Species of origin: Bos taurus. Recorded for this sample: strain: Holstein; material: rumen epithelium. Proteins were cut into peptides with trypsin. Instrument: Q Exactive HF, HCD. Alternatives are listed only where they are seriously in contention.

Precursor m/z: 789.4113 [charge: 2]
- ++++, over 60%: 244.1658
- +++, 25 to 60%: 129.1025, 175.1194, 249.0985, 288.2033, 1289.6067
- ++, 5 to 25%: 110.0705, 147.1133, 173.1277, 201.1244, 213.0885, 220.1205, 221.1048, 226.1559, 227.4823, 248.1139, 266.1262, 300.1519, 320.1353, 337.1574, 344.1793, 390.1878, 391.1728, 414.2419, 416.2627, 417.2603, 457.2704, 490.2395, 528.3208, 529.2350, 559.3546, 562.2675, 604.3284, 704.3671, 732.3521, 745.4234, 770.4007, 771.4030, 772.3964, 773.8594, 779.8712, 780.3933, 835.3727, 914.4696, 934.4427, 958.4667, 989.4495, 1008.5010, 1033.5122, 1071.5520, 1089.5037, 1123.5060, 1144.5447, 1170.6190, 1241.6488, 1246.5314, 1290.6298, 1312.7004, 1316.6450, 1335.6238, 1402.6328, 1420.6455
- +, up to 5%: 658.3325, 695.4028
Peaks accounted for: 147.1133 [y(1)]; 244.1658 [y(2)]; 958.4667 [y(8)]; 1071.5520 [y(9)]; 1170.6190 [y(10)]; 1241.6488 [y(11)]; 1312.7004 [y(12)]; 266.1262 [b(2)]; 337.1574 [b(3)]; 129.1025 [y(1)-H2O]; 226.1559 [y(2)-H2O]; 248.1139 [b(2)-H2O]; 249.0985 [b(2)-NH3]; 320.1353 [b(3)-NH3]; 390.1878 [b(4)-H2O]; 391.1728 [b(4)-NH3]; 490.2395 [b(5)-NH3]; 989.4495 [b(9)-H2O]; 1089.5037 [b(10)-NH3]; 1316.6450 [b(12)-H2O]; 780.3933 [prec-H2O 2+]; 110.0705 [imm. H]
ID: QHAAVLEEEVLDPK, probability 99%
Elemental formula: C69H112N18O24
Theoretical neutral mass: 1576.8097 Da
Precursor mass error: -1.0 ppm
Protein: 3'-phosphoadenosine 5'-phosphosulfate synthase 2 (PAPSS2, A0AAA9SQ55)
Protein's organism: Bos taurus
Neutral mass: 1576.808 Da